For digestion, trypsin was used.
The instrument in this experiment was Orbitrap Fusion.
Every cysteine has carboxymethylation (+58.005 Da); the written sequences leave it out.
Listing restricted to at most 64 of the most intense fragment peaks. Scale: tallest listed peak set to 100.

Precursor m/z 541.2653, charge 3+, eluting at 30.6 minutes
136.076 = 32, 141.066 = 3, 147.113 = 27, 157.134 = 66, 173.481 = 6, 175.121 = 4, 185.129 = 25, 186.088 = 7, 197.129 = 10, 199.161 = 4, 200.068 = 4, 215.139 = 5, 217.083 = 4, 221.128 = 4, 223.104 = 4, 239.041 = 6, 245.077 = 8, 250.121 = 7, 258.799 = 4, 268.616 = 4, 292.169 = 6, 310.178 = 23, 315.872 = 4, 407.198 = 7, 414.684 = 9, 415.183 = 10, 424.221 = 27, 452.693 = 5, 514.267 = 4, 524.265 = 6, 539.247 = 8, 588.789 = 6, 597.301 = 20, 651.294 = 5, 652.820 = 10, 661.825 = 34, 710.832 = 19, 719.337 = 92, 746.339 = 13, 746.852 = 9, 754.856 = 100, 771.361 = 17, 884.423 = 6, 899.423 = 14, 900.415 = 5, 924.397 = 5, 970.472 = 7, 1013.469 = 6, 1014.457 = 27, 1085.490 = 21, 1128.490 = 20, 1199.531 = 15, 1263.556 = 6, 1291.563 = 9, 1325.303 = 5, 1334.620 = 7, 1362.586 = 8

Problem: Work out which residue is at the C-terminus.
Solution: Lysine [K].

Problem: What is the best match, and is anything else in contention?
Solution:
#1 LADELRQEQDNYK	confident, 99%

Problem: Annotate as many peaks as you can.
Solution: y1 (147.11), y2 (310.18), y3 (424.22), y4 (539.25), y9++ (597.30), y10++ (661.83), y11++ (719.34), y12++ (754.86), b2 (185.13), y2-H2O (292.17), y3-NH3 (407.20), y9-NH3++ (588.79), y10-H2O++ (652.82), y11-NH3++ (710.83), y12-NH3++ (746.34), a2 (157.13), DE-CO internal (217.08), DE internal (245.08), DELR internal (514.27), Y immonium (136.08)

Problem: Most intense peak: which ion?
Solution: It is y12++ at m/z 754.856: the last 12 residues (ADELRQEQDNYK), charge 2+.